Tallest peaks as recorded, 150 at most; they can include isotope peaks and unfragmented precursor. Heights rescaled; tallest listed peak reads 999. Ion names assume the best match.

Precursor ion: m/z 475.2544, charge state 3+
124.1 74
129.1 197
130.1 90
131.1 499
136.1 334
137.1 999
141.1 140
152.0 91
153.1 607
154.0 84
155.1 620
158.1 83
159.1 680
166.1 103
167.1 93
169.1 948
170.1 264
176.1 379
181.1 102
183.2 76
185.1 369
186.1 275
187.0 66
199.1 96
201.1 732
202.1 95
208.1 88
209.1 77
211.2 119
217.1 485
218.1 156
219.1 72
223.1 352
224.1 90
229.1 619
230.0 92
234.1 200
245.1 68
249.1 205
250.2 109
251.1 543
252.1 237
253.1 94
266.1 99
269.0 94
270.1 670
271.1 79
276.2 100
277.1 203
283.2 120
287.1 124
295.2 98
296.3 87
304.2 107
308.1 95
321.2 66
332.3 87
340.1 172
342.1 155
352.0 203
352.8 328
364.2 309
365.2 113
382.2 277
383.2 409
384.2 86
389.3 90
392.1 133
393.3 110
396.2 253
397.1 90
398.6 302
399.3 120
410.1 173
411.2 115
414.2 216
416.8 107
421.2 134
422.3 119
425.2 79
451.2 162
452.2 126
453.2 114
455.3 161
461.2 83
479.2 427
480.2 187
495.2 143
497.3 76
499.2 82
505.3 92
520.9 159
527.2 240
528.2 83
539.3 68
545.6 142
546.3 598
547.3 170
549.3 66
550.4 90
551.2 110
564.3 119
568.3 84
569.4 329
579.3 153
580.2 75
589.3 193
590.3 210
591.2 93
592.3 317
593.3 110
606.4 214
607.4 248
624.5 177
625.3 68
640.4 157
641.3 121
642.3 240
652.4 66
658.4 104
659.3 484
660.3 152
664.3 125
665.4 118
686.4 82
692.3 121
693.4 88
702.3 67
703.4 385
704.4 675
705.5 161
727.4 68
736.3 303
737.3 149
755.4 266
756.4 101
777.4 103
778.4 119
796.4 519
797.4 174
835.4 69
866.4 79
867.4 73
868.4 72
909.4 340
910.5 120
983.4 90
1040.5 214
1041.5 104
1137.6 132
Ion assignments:
137.1  y1-H2O+
159.1  b2+
270.1  y2+
155.1  y1+
546.3  y4+
796.4  y6+
131.1  a2+
659.3  y5+
383.2  y3+
909.4  y7+
136.1  imm Y
569.4  y9++
398.6  y6++
642.3  y5-NH3+
1040.5  y8+
797.4  y6+ iso1
547.3  y4+ iso1
455.3  y7++
520.9  y8++
660.3  y5+ iso1
141.1  b2-H2O+
1137.6  y9+
287.1  b3+
910.5  y7+ iso1
269.0  b3-H2O+
497.3  b5-H2O+
Rank 1: TGQPMIHIYLDK(+8)
Probability: 0.99
Molecular formula: C58[13C]6H102N14[15N]2O18S
Mass error: -0.5 ppm
Backbone bonds with an ion: 10 of 11
Source protein: RNA-binding protein EWS (EWSR1, Q01844)
Neutral mass: 1422.741 Da
Residues whose order the peaks leave open: T1-G2

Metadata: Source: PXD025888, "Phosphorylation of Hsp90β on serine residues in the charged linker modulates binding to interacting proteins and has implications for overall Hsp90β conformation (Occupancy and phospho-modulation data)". In terms of species, the sample is from Homo sapiens. Instrument of acquisition: Orbitrap Fusion. MS2 resolution: low (0.5 m/z tolerance).